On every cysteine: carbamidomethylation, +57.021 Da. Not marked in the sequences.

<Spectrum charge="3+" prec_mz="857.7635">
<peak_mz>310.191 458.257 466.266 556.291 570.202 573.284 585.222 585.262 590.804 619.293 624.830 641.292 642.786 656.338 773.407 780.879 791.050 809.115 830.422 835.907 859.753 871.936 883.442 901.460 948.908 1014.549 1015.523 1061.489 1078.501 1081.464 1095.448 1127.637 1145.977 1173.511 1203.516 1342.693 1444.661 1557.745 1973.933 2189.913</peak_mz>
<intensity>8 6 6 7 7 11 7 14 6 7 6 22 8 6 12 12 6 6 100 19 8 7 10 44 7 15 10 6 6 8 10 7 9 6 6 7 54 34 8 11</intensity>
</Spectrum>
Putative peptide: GYYDNPKVCALYILAGTVDDVPK
ID confidence: fairly confident, 90%
Runners-up: none
Modifications: only the fixed ones; Elemental formula: C117H179N27O36S; Monoisotopic mass: 2570.2727 Da; Precursor error: -1.6 ppm; Intensity explained: 62%; Backbone bonds with an ion: 8 of 22; Source protein: Malectin (Mlec, Q6ZQI3); Position in protein: 197-219; Precursor neutral mass: 2570.269 Da; Order taken from the database: G1-L11, T17-V18, D20-K23
Fragment assignments: 458.26: y4; 573.28: y5; 773.41: y7; 830.42: y8; 901.46: y9; 1014.55: y10; 1127.64: y11; 641.29: b11 2+; 1444.66: b12; 1557.75: b13; 835.91: b14 2+; 883.44: y9-H2O; 556.29: internal PKVCA

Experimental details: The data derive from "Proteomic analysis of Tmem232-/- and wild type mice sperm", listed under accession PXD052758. Biological source: Mus musculus. Experimental condition: material: sperm from caudal epididymis; time: 8 weeks old; multiplexed genotypes: Tmem232 knockout and wild type. Enzyme used for proteolysis: trypsin. The instrument in this experiment was timsTOF Pro. These are deconvoluted peaks, so an ion of higher charge, the precursor included, can appear at its 1+ m/z.